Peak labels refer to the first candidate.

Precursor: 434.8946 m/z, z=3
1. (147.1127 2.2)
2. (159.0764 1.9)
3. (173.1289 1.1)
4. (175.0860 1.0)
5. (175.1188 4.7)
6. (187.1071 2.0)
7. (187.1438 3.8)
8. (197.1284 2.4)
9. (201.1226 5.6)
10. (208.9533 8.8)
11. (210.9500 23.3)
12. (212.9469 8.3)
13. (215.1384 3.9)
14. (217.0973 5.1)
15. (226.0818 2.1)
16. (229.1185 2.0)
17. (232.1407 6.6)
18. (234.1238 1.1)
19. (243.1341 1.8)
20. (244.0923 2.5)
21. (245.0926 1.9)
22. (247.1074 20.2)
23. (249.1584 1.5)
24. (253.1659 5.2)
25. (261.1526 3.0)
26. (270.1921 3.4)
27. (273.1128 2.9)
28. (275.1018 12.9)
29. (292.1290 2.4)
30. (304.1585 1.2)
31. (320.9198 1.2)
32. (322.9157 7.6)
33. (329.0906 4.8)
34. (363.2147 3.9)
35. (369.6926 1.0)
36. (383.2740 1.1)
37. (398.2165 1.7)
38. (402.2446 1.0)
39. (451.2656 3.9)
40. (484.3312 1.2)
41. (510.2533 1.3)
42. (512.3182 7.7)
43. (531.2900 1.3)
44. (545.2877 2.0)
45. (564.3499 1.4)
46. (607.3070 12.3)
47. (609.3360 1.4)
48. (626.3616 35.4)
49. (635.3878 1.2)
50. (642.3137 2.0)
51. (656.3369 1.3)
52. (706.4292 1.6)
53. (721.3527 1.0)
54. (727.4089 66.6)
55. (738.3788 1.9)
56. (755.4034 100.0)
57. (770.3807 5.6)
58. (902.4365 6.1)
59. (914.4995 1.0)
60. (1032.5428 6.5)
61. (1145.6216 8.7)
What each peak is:
y1 +K	147.1127
y2 +N	261.1526
y3 +H	398.2165
y4 +F	545.2877
y7 +DIE	902.4365
b2 +VS	187.1071
y6-NH3	770.3807
Plausible peptides:
  VSTIDIEFHNK (90%)
Modified residues: none; Formula: C58H91N15O19; Mass error: +0.3 ppm; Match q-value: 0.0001; From protein: WDHD1/CFT4 second beta-propeller domain-containing protein (ctf-4, Q19520); Location: 476-486; Species: Caenorhabditis elegans; Precursor neutral mass: 1301.662 Da; Order not shown by the fragments: V1-S2, T3-I4, D5-E7

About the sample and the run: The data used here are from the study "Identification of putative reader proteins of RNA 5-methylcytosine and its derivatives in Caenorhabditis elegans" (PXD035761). Source organism: Caenorhabditis elegans. Sample details: material: whole worm lysate, RNA bait pulldown; time: gravid adult; medium: NGM plates with E. coli HB101. Cleavage enzyme: trypsin. Measured on Q Exactive. Charge deconvolution was applied to those fragments whose charge was readable.